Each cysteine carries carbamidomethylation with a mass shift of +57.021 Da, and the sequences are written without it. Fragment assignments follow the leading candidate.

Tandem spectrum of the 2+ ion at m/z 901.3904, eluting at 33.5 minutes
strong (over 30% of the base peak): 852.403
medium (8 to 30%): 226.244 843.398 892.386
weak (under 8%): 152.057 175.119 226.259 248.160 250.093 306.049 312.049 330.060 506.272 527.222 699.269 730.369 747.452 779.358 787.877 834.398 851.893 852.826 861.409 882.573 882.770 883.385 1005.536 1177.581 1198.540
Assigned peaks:
- y1 +R, 175.119
- y4 +PAY, 506.272
- y6 +KI, 747.452
- y8 +EE, 1005.536
- y10 +GD, 1177.581
- y13²⁺ +RGS[Phospho], 779.358
- y13-H3PO4²⁺, 730.369
- y14-H3PO4²⁺, 787.877
- b5-H3PO4, 527.222
- b7-H3PO4, 699.269
- b11-H3PO4, 1198.540
- parent-H3PO4²⁺, 852.403
- parent-H2O²⁺, 892.386
Plausible peptides:
  EDRGS[Phospho]GDEEKIPAYR	0.99
PTMs: phosphorylation on S5
Formula: C71H113N22O31P
Precursor error: -1.0 ppm
Bonds covered: 6 of 14
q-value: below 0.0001
Order taken from the database: E1-D2, R3-S5, G6-D7, K10-I11, P12-Y14

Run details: Source organism: Arabidopsis thaliana. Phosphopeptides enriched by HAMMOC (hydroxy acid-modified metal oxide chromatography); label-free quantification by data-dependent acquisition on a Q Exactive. Experimental condition: strain: Col-0; genotype: wild type; material: shoot; treatment: abscisic acid (ABA); dose: 50 µM; time: 90 min; extract: phosphopeptide enrichment (HAMMOC). The digest was prepared with trypsin. Acquisition details: instrument Q Exactive, fragmentation HCD.